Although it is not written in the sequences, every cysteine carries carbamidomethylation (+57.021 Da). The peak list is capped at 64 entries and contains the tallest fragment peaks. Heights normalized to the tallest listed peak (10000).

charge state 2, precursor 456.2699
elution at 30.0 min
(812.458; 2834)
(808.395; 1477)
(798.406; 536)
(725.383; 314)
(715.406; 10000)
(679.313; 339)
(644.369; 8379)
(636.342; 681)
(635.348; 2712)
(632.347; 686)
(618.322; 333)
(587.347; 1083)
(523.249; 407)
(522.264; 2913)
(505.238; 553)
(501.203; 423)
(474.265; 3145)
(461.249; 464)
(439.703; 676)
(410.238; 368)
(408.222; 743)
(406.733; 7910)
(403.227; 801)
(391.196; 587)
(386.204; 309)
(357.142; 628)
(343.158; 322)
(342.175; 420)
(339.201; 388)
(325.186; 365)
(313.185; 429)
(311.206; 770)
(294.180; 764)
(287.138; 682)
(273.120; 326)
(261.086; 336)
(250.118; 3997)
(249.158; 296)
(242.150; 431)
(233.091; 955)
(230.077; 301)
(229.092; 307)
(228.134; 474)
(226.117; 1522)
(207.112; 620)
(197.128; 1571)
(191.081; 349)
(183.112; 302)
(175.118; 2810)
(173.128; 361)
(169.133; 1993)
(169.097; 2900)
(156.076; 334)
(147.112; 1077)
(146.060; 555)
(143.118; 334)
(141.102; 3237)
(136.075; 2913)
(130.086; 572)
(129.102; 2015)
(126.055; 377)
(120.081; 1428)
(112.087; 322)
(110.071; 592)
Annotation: Imm-R-NH3 (112.09), int. PA-CO (141.10), int. PA (169.10), a(2) (169.13), y(1) (175.12), b(2) (197.13), int. PAG (226.12), int. AGL (242.15), y(2)-NH3 (273.12), y(5)^2+ (294.18), int. AGLA (313.19), b(4) (325.19), int. PAGL (339.20), y(3)-NH3 (386.20), y(3) (403.23), y(8)^2+ (406.73), int. PAGLA (410.24), y(4) (474.27), y(5) (587.35), y(6) (644.37), y(7) (715.41), y(8) (812.46)
Sequence: VPAGLAIDR, probability 99%
PTMs: none; Bonds covered: 7 of 8; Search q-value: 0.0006; Neutral mass: 910.525 Da; Order not shown by the fragments: I7-D8

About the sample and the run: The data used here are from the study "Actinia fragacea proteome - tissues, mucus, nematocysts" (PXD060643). Species sampled: Actinia fragacea. Sample conditions: extract: SDT buffer protein extract, trypsin digest. Peptides were produced with trypsin as the protease. MS used: Q Exactive HF.